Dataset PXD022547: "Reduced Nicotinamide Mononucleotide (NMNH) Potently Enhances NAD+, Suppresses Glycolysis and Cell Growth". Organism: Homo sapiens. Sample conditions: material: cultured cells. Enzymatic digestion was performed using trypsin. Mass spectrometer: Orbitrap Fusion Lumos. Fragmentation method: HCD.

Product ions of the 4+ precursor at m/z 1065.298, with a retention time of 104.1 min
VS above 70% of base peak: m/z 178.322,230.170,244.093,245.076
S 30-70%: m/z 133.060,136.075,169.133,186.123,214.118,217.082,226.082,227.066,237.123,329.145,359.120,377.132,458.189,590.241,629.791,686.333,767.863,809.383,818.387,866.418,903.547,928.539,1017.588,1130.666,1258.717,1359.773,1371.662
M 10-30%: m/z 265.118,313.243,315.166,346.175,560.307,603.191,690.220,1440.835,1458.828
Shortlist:
1. NEDEDSPNK[+229.1629]LYTLVTYVPVTTFK[+229.1629]NLQTVNVDEN: 90%
PTMs: a TMT 6/10/11-plex tag on K9 and a TMT 6/10/11-plex tag on K23 | Chemical formula: C183[13C]8H299N43[15N]2O64 | Theoretical neutral mass: 4257.1735 Da | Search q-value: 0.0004 | Organism: Homo sapiens
Ions assigned:
244.093	b2
245.076	y2-NH3
230.170	intact tag
133.060	y1
903.547	PVTTFK[+229.1629] internal
214.118	VN internal
186.123	VN-CO internal
227.066	b2-NH3
359.120	b3
809.383	b12-H2O^2+
629.791	b9^2+
818.387	b12^2+
136.075	imm(Y)
377.132	y3
866.418	b13-NH3^2+
590.241	y5
1371.662	b10
767.863	b11^2+
237.123	YT-CO internal
329.145	NVD internal
686.333	b10^2+
458.189	y4-H2O
226.082	b2-H2O
690.220	b6
315.166	TVN internal
265.118	YT internal
603.191	b5